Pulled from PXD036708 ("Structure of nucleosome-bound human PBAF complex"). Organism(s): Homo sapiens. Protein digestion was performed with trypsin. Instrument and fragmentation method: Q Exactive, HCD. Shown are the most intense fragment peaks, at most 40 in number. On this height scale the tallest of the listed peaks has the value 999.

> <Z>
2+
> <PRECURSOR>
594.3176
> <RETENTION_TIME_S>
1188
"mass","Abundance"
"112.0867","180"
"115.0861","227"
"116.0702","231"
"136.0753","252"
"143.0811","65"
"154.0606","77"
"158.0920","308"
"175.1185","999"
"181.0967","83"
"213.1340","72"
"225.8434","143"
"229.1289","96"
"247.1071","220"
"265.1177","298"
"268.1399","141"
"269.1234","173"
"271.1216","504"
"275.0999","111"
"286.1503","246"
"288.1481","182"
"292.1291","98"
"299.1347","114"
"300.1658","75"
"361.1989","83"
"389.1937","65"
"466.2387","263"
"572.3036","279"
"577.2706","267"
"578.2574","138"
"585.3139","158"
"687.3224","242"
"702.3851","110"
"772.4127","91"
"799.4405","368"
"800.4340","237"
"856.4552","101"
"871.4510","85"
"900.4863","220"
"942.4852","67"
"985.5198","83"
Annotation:
175.1185,y1
702.3851,y7
799.4405,y8
900.4863,y9
288.1481,b2
389.1937,b3
687.3224,b6
871.4510,b8
942.4852,b9
158.0920,y1-NH3
229.1289,y2-NH3
300.1658,y3-NH3
271.1216,b2-NH3
361.1989,a3
585.3139,p-H2O²⁺
115.0861,internal AA-CO
143.0811,internal AA
299.1347,internal PSN
112.0867,immonium R-NH3
Candidates:
  MRTPSNLAAAR: high
PTMs: none; Monoisotopic mass: 1186.6241 Da; Precursor mass error: -2.9 ppm; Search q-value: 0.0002; Protein's organism: Homo sapiens; Precursor neutral mass: 1186.621 Da